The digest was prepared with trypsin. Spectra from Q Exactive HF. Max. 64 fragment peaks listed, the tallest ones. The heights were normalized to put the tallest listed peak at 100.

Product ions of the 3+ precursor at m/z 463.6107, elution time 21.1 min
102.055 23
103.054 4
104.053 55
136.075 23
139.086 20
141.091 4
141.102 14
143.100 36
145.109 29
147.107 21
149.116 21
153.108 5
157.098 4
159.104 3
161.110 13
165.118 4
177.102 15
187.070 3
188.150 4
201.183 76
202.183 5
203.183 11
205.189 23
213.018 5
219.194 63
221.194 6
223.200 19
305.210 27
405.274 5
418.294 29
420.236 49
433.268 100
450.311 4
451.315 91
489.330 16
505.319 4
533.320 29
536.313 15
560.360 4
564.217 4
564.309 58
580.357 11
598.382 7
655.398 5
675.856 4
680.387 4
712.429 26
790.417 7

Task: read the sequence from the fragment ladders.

Precursor m/z = 463.6107, charge = 3+, neutral mass = 1387.810 Da.

y ladder, starting at 19.018 for water plus a proton, read from the C-terminus:
y1 451.315: +432.297 = K(+304.21)
y2 598.382: +147.067 = F
y3 655.398: +57.016 = G
y4 712.429: +57.031 = G
From the last y ion to the intact peptide (MH+): 676.39 = unidentified residues

b ions: N-terminus first, starting mass one proton (1.007):
b1 433.268: +432.261 = Q with the terminal +304.21
b2 564.309: +131.041 = M

Given the precursor mass, the b ion at 564.309 and the y ion at 712.429 break bonds that are 113.09 apart: L/I

The peptide in the match is (+304.21)-QMIGGFK(+304.21), at 1387.811 Da by calculation. Telling L from I takes more than these masses.

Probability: 99%
Peak annotations: Imm-M = 104.05, intact tag = 305.21, a1 = 405.27, b1 = 433.27, y1 = 451.32, a2 = 536.31, b2 = 564.31, y2 = 598.38, y3 = 655.40, y4 = 712.43